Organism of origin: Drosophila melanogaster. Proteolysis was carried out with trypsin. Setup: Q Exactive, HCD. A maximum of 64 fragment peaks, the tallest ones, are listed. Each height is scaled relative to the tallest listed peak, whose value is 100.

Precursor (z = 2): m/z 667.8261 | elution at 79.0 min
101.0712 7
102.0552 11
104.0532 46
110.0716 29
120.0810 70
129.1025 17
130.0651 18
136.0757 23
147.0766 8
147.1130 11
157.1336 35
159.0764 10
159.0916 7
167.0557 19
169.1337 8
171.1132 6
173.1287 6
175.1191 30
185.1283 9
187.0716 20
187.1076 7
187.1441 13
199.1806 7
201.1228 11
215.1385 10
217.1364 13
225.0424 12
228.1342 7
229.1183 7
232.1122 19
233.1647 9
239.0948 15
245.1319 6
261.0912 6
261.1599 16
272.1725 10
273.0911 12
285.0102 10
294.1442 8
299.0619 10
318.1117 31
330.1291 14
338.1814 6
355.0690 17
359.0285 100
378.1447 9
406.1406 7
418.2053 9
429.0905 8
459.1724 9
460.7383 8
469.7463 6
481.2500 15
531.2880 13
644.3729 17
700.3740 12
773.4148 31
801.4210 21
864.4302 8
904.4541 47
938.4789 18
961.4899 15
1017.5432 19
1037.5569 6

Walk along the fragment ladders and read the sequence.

The 2+ precursor at m/z 667.8261 corresponds to a neutral mass of 1333.638 Da.

y series, C-terminal end first, starting from the mass of water plus a proton (19.018):
y1 175.1191: +156.1013 = R
y3 418.2053: +243.0862 = a gap (could be D + Q, or E + N, or G + W, in either order)
y4 531.2880: +113.0827 = L/I
y5 644.3729: +113.0849 = L/I
y6 773.4148: +129.0419 = E
y7 904.4541: +131.0393 = M
y8 1017.5432: +113.0891 = L/I
Beyond the last y ion, up to the whole peptide (MH+): 317.10 = a gap (could be M + W, in either order)

b series, reading in from the N-terminus, initial value a proton (1.007):
b ion 187.0716: +186.0643 = a gap (could be W, or A + D, or E + G, in either order)
b ion 318.1117: +131.0401 = M

The steps fix <186.0643>MLMELL<243.0862>R, where a mass stands for residues that they leave open. Leu and Ile weigh the same, so both are written L.

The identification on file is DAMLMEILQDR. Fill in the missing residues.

The gap of 186.0643 is DA, calculated 186.064.
The gap of 243.0862 is QD, calculated 243.086.
The peptide's calculated mass is 1333.637 Da.

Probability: 99%
Peak assignments: 101.07 = imm(Q) | 102.06 = imm(E) | 104.05 = imm(M) | 159.08 = a2 | 175.12 = y1 | 187.07 = b2 | 318.11 = b3 | 418.21 = y3 | 531.29 = y4 | 644.37 = y5 | 773.41 = y6 | 904.45 = y7 | 1017.54 = y8